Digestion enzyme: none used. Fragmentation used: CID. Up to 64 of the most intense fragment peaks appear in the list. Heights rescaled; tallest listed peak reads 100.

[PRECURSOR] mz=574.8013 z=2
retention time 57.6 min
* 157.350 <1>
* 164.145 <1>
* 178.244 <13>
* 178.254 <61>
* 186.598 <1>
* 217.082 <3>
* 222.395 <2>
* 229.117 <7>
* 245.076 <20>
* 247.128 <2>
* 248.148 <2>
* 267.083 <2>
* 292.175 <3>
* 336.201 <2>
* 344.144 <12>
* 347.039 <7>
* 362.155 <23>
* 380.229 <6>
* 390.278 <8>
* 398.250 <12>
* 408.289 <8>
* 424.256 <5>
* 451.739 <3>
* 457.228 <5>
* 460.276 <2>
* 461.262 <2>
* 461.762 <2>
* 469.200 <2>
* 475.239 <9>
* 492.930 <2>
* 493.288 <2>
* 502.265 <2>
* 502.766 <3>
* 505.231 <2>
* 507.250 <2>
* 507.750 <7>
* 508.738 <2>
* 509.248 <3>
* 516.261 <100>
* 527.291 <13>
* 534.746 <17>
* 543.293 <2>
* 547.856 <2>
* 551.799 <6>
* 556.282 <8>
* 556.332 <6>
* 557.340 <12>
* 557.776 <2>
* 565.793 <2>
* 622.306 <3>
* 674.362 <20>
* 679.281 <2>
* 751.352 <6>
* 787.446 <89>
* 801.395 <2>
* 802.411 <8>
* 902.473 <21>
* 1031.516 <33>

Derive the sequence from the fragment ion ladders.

Precursor m/z = 574.8013, charge = 2+, neutral mass = 1147.588 Da.

y-ion ladder, read starting at the C-terminus, from H2O plus a proton (19.018):
y2 247.128: +228.110 = perhaps D + L/I, or E + V, or M + P (order unknown)
y3 362.155: +115.027 = D
y4 475.239: +113.084 = L/I
y5 622.306: +147.067 = F
y6 751.352: +129.046 = E
Delta (MH+ - last y): 397.24 = an unread stretch

The b series goes from the N-terminus, and its starting value is a proton (1.007):
b 398.250: +397.243 = an unread stretch
b 527.291: +129.041 = E
b 674.362: +147.071 = F
b 787.446: +113.084 = L/I
b 902.473: +115.027 = D
b 1031.516: +129.043 = E
From the final b ion to the whole peptide (MH+ minus water): 99.07 = V

These singly charged ions give only part of the sequence: [397.243]EFLDEV. L is written for L/I.

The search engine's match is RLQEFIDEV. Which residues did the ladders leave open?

RLQ accounts for the 397.243 gap (calc. 397.244).
Whole peptide: calculated 1147.587 Da, measured 1147.588.

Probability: 99%
Matched peaks: 217.082 (internal DE-28), 229.117 (y2-18), 245.076 (internal DE), 247.128 (y2), 344.144 (y3-18), 362.155 (y3), 398.250 (b3), 451.739 (b7(2+)), 457.228 (y4-18), 475.239 (y4), 505.231 (internal EFID), 507.250 (b8-18(2+)), 507.750 (b8-17(2+)), 516.261 (b8(2+)), 527.291 (b4), 565.793 (precursor-18(2+)), 622.306 (y5), 674.362 (b5), 751.352 (y6), 787.446 (b6), 902.473 (b7), 1031.516 (b8)